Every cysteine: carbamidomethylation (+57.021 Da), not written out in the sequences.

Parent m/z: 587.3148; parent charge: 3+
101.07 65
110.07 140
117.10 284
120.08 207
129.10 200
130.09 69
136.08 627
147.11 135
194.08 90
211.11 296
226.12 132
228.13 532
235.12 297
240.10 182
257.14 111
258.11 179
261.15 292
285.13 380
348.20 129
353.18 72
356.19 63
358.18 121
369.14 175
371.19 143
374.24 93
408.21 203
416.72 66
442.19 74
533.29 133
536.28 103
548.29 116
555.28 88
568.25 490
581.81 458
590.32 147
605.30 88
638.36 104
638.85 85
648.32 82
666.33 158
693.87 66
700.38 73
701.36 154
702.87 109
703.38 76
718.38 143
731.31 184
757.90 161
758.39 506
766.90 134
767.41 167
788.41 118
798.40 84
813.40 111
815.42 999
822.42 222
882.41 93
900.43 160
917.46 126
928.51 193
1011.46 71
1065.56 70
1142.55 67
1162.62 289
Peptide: VQQELPHLPQSEINK
Match probability: 99%
Alternatives: none in contention
PTMs: none
Theoretical neutral mass: 1758.9264 Da
Matched intensity: 61%
Bonds covered: 11 of 14
Fragment annotation:
101.07 65 = imm. Q
110.07 140 = imm. H
117.10 284 = ?
120.08 207 = ?
129.10 200 = y1-H2O+
130.09 69 = y1-NH3+
136.08 627 = ?
147.11 135 = y1+
194.08 90 = ?
211.11 296 = b2-NH3+
226.12 132 = internal-PQ
228.13 532 = b2+
235.12 297 = internal-PH
240.10 182 = internal-QE-H2O
257.14 111 = ?
258.11 179 = internal-QE
261.15 292 = y2+
285.13 380 = ?
348.20 129 = internal-LPH
353.18 72 = internal-QEL-H2O
356.19 63 = b3+
358.18 121 = ?
369.14 175 = ?
371.19 143 = internal-QEL
374.24 93 = y3+
408.21 203 = y7++
416.72 66 = b7++
442.19 74 = internal-PQSE
533.29 133 = y9++
536.28 103 = ?
548.29 116 = ?
555.28 88 = ?
568.25 490 = ?
581.81 458 = y10++
590.32 147 = y5+
605.30 88 = ?
638.36 104 = y11++
638.85 85 = ?
648.32 82 = ?
666.33 158 = ?
693.87 66 = y12-H2O++
700.38 73 = ?
701.36 154 = ?
702.87 109 = y12++
703.38 76 = ?
718.38 143 = ?
731.31 184 = ?
757.90 161 = y13-H2O++
758.39 506 = y13-NH3++
766.90 134 = y13++
767.41 167 = y13++ 13C
788.41 118 = ?
798.40 84 = y7-NH3+
813.40 111 = ?
815.42 999 = y7+
822.42 222 = y14-NH3++
882.41 93 = ?
900.43 160 = ?
917.46 126 = ?
928.51 193 = y8+
1011.46 71 = ?
1065.56 70 = y9+
1142.55 67 = ?
1162.62 289 = y10+

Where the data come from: The sample: run type: standard. The experiment used HCD for fragmentation. The sample consists of synthetic peptides.